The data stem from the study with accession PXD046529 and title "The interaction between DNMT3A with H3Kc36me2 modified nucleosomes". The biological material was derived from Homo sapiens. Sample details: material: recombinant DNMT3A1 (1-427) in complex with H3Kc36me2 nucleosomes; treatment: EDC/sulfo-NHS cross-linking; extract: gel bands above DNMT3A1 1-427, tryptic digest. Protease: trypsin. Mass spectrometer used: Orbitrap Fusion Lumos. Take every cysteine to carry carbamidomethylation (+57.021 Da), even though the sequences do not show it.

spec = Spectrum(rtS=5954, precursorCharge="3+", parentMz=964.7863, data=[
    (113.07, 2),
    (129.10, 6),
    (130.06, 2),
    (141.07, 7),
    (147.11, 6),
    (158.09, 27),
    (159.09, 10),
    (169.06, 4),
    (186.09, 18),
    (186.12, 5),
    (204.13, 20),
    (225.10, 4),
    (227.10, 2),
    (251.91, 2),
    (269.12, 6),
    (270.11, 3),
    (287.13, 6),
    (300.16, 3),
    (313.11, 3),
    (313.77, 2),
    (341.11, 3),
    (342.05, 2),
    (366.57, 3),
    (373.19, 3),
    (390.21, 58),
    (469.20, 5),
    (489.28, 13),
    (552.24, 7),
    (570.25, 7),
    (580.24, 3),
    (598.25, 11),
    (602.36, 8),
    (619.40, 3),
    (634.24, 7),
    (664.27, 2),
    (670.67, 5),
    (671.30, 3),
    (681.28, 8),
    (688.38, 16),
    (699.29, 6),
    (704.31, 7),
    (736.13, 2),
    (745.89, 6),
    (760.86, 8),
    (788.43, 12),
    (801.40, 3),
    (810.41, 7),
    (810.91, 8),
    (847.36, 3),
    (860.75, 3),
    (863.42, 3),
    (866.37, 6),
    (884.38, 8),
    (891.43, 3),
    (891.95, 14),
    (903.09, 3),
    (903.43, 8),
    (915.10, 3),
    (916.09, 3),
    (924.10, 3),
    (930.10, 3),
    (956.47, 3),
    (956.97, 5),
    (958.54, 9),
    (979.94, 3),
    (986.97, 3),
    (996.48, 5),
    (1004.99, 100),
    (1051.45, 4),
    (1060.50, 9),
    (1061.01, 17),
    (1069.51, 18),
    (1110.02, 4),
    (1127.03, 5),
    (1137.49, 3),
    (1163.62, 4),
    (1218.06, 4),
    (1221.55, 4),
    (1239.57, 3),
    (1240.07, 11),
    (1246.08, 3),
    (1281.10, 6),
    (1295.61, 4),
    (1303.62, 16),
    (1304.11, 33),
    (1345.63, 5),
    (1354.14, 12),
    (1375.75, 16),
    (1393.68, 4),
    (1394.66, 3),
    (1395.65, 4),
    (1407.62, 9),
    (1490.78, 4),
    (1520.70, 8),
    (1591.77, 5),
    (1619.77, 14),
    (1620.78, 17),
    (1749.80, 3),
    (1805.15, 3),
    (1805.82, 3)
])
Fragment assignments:
147.11  y1 +K
204.13  y2 +G
390.21  y3 +W
489.28  y4 +V
602.36  y5 +L
788.43  y7 +GE
958.54  y9 +GI
1375.75  y13
688.38  y13 2+
1490.78  y14 +D
745.89  y14 2+
810.41  y15 2+ +E
891.95  y16 2+ +Y
956.47  y17 2+ +E
1004.99  y18 2+ +P
1069.51  y19 2+ +E
1127.03  y20 2+ +D
1239.57  y23 2+ +AGD(-h2o)
1303.62  y24 2+ +K
1354.14  y25 2+ +T
903.09  y25 3+
186.09  b2 +NA
287.13  b3 +T
884.38  b9
129.10  y1-H2O
186.12  y2-H2O
373.19  y3-NH3
996.48  y18-NH3 2+
1060.50  y19-H2O 2+
1345.63  y25-NH3 2+
169.06  b2-NH3
269.12  b3-H2O
270.11  b3-NH3
866.37  b9-H2O
1137.49  b22-NH3 2+
158.09  a2
227.10  int EP
300.16  int IGE
341.11  int AGD(-h2o)D
634.24  int PEYED
159.09  imm W
810.91  y15 2+ isotope
903.43  y25 3+ isotope
956.97  y17 2+ isotope
1061.01  y19-H2O 2+ isotope
1304.11  y24 2+ isotope
Possible sequences:
- NATKAGD(-h2o)DEPEYEDGRGFGIGELVWGK, likely
- NATKAGDD(-h2o)EPEYEDGRGFGIGELVWGK, long shot
These differ only in where the modification sits.
Observed mass: 2891.337 Da